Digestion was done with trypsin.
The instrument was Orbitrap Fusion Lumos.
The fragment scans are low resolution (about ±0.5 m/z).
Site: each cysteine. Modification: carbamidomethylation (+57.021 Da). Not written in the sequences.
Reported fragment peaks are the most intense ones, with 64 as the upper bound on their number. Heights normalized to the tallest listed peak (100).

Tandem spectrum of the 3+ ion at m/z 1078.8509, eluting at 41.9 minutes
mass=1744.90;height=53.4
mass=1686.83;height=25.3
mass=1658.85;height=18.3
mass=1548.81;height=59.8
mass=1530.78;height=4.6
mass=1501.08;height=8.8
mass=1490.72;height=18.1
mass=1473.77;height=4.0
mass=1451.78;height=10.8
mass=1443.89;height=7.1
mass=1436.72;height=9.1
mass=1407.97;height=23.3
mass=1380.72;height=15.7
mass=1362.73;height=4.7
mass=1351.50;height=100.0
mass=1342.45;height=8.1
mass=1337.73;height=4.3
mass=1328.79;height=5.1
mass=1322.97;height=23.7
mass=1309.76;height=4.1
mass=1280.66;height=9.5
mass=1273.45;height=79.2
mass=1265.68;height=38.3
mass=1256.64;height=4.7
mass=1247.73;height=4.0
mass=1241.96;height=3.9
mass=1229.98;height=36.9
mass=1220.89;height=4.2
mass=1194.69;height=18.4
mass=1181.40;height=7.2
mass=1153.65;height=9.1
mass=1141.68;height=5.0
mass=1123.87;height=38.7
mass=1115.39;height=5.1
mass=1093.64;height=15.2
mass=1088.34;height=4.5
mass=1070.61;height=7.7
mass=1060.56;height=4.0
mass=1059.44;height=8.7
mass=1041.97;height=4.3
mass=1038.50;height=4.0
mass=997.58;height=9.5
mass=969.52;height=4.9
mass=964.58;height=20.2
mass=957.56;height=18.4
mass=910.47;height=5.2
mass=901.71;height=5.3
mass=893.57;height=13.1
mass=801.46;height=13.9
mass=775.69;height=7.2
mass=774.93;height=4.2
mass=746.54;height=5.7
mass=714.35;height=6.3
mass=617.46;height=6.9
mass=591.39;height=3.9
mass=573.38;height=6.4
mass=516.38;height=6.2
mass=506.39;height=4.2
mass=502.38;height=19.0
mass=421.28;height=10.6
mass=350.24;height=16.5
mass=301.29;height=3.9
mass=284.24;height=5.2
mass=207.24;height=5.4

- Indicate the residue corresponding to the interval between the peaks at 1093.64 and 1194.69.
  Difference 101.05, in line with threonine (T) (residue mass 101.05).

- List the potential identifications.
  1. SFDALGVSPDERTDPVPADATEAFEDLLTR (99%)

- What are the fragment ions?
  1351.50 y25(2+) | 1273.45 y23(2+) | 1548.81 y14 | 1744.90 y16 | 1123.87 y20(2+) | 1265.68 y11 | 1229.98 y22(2+) | 1686.83 b16 | 1322.97 y24(2+) | 1407.97 y26(2+) | 964.58 y8 | 502.38 y4 | 1194.69 y10 | 1658.85 a16 | 1490.72 b14 | 350.24 b3 | 1380.72 y12 | 1093.64 y9 | 893.57 y7 | 1451.78 y13 | 421.28 b4 | 1501.08 y28(2+) | 1059.44 y19(2+) | 1342.45 y25-H2O(2+) | 1181.40 y21(2+) | 617.46 y5 | 573.38 b6-H2O | 516.38 b5-H2O | 746.54 y6 | 207.24 a2 | 1256.64 b12-H2O | 1362.73 y12-H2O | 506.39 a5 | 774.93 y14(2+) | 1309.76 b25(2+) | 1247.73 y11-H2O | 1473.77 b14-NH3 | 591.39 b6

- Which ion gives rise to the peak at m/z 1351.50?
  Ion y25(2+) is the peak at m/z 1351.50: the last 25 residues (GVSPDERTDPVPADATEAFEDLLTR), charge 2+.